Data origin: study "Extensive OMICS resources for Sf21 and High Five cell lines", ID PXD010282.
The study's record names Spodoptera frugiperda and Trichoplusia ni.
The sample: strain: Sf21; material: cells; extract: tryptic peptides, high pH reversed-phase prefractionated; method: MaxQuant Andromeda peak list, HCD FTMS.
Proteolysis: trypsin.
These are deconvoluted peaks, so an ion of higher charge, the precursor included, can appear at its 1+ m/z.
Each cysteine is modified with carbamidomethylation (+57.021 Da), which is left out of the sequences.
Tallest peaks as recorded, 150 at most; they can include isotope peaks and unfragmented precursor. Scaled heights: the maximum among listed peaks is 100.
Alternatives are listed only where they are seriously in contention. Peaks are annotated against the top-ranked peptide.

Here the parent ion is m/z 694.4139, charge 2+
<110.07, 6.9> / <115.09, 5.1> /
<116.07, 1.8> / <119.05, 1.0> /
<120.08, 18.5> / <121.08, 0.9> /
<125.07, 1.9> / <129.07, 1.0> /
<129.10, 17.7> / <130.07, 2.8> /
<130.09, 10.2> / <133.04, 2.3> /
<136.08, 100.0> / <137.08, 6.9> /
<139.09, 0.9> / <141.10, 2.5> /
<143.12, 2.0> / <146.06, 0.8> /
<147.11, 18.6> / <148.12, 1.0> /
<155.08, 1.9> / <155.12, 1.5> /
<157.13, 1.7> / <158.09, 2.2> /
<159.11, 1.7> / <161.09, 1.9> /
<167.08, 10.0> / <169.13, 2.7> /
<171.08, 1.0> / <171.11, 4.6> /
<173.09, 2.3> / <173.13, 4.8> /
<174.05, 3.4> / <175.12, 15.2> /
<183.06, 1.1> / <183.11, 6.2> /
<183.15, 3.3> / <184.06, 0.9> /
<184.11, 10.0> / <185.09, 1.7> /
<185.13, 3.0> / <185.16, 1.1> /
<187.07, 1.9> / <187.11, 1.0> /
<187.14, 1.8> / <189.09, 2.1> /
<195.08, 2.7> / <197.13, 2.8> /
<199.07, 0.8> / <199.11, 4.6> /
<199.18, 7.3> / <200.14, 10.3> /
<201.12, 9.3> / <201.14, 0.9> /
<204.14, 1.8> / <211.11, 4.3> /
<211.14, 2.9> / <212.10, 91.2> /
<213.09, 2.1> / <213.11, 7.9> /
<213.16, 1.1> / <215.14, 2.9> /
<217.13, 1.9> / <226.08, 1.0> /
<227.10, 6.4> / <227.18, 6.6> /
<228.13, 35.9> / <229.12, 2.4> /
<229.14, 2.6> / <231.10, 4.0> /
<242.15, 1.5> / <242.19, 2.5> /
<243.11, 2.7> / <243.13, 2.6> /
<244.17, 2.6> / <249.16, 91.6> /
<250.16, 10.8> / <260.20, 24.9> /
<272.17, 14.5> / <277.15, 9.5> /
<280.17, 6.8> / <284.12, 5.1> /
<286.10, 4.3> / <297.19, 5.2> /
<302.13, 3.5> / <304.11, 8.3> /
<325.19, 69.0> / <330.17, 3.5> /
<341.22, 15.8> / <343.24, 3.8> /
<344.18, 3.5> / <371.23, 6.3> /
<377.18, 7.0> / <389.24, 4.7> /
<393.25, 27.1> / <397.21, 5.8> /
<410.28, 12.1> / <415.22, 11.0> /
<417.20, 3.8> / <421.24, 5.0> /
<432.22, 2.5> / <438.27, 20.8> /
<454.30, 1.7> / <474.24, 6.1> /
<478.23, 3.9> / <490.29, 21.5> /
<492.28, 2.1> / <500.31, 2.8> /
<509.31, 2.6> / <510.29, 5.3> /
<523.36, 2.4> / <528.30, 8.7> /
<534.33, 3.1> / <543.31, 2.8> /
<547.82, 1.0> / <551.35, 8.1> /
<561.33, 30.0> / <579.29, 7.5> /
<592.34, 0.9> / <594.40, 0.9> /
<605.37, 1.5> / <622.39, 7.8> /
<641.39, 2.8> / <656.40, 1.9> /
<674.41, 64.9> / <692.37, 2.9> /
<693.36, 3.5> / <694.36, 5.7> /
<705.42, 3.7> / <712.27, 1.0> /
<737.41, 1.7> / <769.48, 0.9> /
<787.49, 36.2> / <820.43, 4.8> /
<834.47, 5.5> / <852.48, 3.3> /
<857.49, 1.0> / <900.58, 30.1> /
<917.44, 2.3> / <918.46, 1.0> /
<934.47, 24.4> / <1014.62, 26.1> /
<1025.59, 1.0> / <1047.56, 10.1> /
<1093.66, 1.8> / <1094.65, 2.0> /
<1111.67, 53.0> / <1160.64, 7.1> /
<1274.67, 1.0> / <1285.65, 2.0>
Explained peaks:
| m/z | ion |
|---|---|
| 147.11 | y_1 |
| 260.20 | y_2 |
| 389.24 | y_3 |
| 490.29 | y_4 |
| 561.33 | y_5 |
| 674.41 | y_6 |
| 787.49 | y_7 |
| 900.58 | y_8 |
| 1014.62 | y_9 |
| 1111.67 | y_10 |
| 277.15 | b_2 |
| 129.10 | y_1-H2O |
| 130.09 | y_1-NH3 |
| 242.19 | y_2-H2O |
| 371.23 | y_3-H2O |
| 543.31 | y_5-H2O |
| 656.40 | y_6-H2O |
| 769.48 | y_7-H2O |
| 1093.66 | y_10-H2O |
| 1094.65 | y_10-NH3 |
| 547.82 | y_10-NH3^2 |
| 249.16 | a_2 |
| 155.08 | int. AT-H2O |
| 157.13 | int. LA-CO |
| 173.09 | int. AT |
| 183.15 | int. IP-CO |
| 184.11 | int. PN-CO |
| 185.13 | int. LA |
| 199.18 | int. LI-CO |
| 200.14 | int. NL-CO |
| 211.14 | int. IP |
| 212.10 | int. PN |
| 213.09 | int. TE-H2O |
| 215.14 | int. EL-CO |
| 227.18 | int. LI |
| 228.13 | int. NL |
| 231.10 | int. TE |
| 243.13 | int. EL |
| 284.12 | int. ATE-H2O |
| 302.13 | int. ATE |
| 325.19 | int. IPN |
| 341.22 | int. NLI |
| 344.18 | int. TEL |
| 415.22 | int. LATE |
| 438.27 | int. IPNL |
| 454.30 | int. NLIL |
| 551.35 | int. PNLIL |
| 136.08 | imm(Y) |
| 137.08 | imm(Y)+i |
| 148.12 | y_1+i |
| 201.14 | int. NL-CO+i |
| 213.11 | int. PN+i |
| 229.14 | int. NL+i |
| 250.16 | a_2+i |
Assignment: YIPNLILATELK (prob. 99%)
Mods: none
Chemical formula: C66H110N14O18
Calculated monoisotopic mass: 1386.8123 Da
Share of listed intensity explained: 69%
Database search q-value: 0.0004
Precursor neutral mass: 1386.813 Da
Residues the ladder does not order: Y1-I2